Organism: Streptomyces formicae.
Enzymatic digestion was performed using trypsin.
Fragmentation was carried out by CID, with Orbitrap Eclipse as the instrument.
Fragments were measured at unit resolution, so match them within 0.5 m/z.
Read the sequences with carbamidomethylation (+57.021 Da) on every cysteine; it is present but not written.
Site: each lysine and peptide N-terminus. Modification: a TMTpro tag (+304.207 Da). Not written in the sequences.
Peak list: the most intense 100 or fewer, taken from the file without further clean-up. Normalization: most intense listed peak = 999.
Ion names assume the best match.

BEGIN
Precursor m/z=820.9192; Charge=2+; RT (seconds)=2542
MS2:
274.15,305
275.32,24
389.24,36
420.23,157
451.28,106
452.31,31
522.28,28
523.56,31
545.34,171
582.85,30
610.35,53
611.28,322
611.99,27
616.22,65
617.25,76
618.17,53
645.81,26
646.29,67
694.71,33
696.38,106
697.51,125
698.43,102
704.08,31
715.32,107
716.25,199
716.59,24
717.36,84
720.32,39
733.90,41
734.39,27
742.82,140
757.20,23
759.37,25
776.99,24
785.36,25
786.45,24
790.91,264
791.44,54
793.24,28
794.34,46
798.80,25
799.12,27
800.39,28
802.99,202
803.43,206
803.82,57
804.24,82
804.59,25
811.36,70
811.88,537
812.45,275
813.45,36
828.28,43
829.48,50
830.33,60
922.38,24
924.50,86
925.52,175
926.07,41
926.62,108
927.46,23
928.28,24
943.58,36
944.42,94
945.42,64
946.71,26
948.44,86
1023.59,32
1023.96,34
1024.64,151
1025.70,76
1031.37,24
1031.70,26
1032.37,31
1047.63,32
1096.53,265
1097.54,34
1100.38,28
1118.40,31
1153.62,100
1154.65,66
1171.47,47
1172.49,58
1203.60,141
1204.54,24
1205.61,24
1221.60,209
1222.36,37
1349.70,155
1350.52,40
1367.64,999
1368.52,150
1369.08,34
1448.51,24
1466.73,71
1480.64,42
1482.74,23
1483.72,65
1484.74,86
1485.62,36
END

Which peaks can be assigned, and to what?
274.15 y2 +VR | 389.24 y3 +D | 545.34 y4 +R | 1221.60 y11 | 611.28 y11++ | 420.23 b1 +D | 1096.53 b8 | 1367.64 b10 +RD | 1466.73 b11 +V | 1203.60 y11-H2O | 1349.70 b10-H2O | 811.88 parent-H2O++ | 1097.54 b8 iso1 | 1368.52 b10 iso1

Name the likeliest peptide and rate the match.
DGAFTANDRDVR
ID confidence: very strong

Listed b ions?
b1, b8, b10 and b11.

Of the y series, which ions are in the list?
y2, y3, y4 and y11.